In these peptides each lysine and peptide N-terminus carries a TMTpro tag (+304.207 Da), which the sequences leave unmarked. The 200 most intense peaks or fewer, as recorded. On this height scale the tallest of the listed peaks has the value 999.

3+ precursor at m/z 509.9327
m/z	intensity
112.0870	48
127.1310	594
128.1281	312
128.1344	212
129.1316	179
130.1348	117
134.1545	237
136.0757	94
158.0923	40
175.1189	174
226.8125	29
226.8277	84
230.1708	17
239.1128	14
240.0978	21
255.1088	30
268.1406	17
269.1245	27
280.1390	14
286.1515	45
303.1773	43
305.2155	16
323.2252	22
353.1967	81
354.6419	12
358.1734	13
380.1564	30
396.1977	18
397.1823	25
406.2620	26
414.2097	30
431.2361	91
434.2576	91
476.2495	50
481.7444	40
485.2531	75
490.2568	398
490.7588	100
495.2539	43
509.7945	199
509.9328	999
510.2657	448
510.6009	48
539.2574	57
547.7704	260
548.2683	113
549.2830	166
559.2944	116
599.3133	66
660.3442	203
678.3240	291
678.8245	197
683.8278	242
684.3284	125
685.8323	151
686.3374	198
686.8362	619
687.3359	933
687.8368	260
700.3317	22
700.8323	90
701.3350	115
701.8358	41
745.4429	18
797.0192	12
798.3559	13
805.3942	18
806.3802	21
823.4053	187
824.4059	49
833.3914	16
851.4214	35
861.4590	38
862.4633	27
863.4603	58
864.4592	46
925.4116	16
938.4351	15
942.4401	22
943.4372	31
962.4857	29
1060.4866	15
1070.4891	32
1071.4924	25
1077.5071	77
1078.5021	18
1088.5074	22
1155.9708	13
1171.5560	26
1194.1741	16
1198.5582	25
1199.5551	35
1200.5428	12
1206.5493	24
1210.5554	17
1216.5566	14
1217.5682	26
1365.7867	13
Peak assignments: 112.0870: imm(R-NH3); 127.1310: tag reporter; 128.1281: tag reporter; 128.1344: tag reporter; 129.1316: tag reporter; 130.1348: tag reporter; 134.1545: tag reporter; 136.0757: imm(Y); 158.0923: y1-NH3; 175.1189: y1; 286.1515: y2-NH3; 303.1773: y2; 305.2155: cleaved tag; 353.1967: b3 2+; 358.1734: int. TQQ; 406.2620: a1; 414.2097: y3-NH3; 431.2361: y3; 434.2576: b1; 476.2495: b5-H2O 2+; 481.7444: y7-NH3 2+; 485.2531: b5 2+; 490.2568: y7 2+; 490.7588: y7 2+ isotope; 509.9328: parent 3+; 510.2657: parent 3+ isotope; 510.6009: parent 3+ 2nd isotope; 539.2574: y8-NH3 2+; 547.7704: y8 2+; 548.2683: y8 2+ isotope; 549.2830: b2; 559.2944: y4; 660.3442: y5; 805.3942: y6-H2O; 806.3802: y6-NH3; 823.4053: y6; 824.4059: y6 isotope; 851.4214: b4-NH3; 962.4857: y7-NH3; 1077.5071: y8-NH3; 1078.5021: y8-NH3 isotope
Sequence: EDRYTQQQR, 0.99
Monoisotopic mass: 1526.7762 Da | Mass error: +0.0 ppm | Intensity explained: 57% | Cleavages seen: 8 of 8 | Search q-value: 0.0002 | Neutral mass: 1526.776 Da

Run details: Cleaved with trypsin. Instrument: Orbitrap Fusion Lumos.